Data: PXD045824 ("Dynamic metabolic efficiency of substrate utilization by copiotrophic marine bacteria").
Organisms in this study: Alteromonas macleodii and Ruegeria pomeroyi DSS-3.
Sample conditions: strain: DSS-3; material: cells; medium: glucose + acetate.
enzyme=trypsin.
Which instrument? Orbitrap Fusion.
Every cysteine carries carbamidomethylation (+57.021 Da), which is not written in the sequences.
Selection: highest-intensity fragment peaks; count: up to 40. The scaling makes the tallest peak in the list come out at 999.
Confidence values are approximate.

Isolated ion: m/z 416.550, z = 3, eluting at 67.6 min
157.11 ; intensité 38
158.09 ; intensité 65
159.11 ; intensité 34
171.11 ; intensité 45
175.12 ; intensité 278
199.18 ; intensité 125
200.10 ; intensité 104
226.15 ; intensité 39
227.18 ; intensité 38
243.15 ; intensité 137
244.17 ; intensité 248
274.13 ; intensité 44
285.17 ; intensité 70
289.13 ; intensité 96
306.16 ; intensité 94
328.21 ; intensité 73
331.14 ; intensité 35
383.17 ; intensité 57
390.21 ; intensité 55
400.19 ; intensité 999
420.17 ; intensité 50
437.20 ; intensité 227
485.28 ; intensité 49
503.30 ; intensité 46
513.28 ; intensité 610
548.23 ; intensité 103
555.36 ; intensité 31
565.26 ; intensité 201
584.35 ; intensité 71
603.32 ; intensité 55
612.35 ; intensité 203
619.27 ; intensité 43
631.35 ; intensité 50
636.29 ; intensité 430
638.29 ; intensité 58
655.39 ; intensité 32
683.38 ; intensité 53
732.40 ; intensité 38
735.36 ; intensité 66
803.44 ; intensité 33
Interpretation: RQDIVAQMMR
Match confidence: 99%
Other possibilities: nothing close
Elemental formula: C50H90N18O15S2
Calculated monoisotopic mass: 1246.6274 Da
Explained intensity: 78%
Bonds covered: 8 of 9
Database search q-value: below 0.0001
Protein's organism: Ruegeria pomeroyi
Neutral mass: 1246.628 Da
Stretches of unproven order: R1-Q2
Fragment annotation:
| m/z | ion |
|---|---|
| 175.12 | y1 |
| 306.16 | y2 |
| 437.20 | y3 |
| 565.26 | y4 |
| 636.29 | y5 |
| 735.36 | y6 |
| 285.17 | b2 |
| 400.19 | b3 |
| 513.28 | b4 |
| 612.35 | b5 |
| 683.38 | b6 |
| 157.11 | y1-H2O |
| 158.09 | y1-NH3 |
| 289.13 | y2-NH3 |
| 420.17 | y3-NH3 |
| 548.23 | y4-NH3 |
| 619.27 | y5-NH3 |
| 383.17 | b3-NH3 |
| 485.28 | a4 |
| 584.35 | a5 |
| 655.39 | a6 |
| 171.11 | internal-VA |
| 200.10 | internal-AQ |
| 331.14 | internal-AQM |